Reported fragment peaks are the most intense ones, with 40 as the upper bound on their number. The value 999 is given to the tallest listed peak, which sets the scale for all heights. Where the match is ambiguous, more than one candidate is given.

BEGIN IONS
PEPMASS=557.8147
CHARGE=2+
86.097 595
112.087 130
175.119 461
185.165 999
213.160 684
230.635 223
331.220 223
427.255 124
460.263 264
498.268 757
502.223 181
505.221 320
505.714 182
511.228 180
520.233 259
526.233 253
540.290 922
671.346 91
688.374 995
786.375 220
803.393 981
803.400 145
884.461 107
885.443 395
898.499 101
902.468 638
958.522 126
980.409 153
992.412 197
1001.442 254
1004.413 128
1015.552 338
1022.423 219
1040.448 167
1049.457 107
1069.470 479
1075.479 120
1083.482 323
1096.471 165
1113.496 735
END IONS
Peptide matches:
  VIVDIDERR (confident, 99%)
Mods: none
Elemental formula: C47H83N15O16
Monoisotopic mass: 1113.6142 Da
Precursor mass error: +0.6 ppm
Backbone bonds with an ion: 7 of 8
Source protein: Blue (type 1) copper domain-containing protein (NCAV_0833, A0A2K5AQU3)
Observed mass: 1113.615 Da
Ion assignments:
  185.165 a2
  688.374 y5
  213.160 b2
  902.468 y7
  86.097 immonium L/I
  175.119 y1
  885.443 y7-NH3
  1015.552 y8
  460.263 y3
  331.220 y2
  786.375 y6-NH3
  803.400 y6
  112.087 immonium R-NH3
  427.255 b4
  884.461 y7-H2O
  671.346 y5-NH3

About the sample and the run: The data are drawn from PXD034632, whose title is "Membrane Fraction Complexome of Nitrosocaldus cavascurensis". The sample derives from Candidatus Nitrosocaldus cavascurensis. Experimental condition: material: cell membrane fraction; medium: freshwater medium with 1 mM ammonium chloride and 1 mM pyruvate; setting: bioreactor batch culture at 68 °C, pH 7.0; extract: n-dodecyl-beta-D-maltoside solubilized membrane proteins, blue-native PAGE gel bands. The enzyme used for digestion was trypsin. The instrument in this experiment was Q Exactive HF. Multiply charged fragments may be listed at their singly charged m/z, since the data were charge-deconvoluted.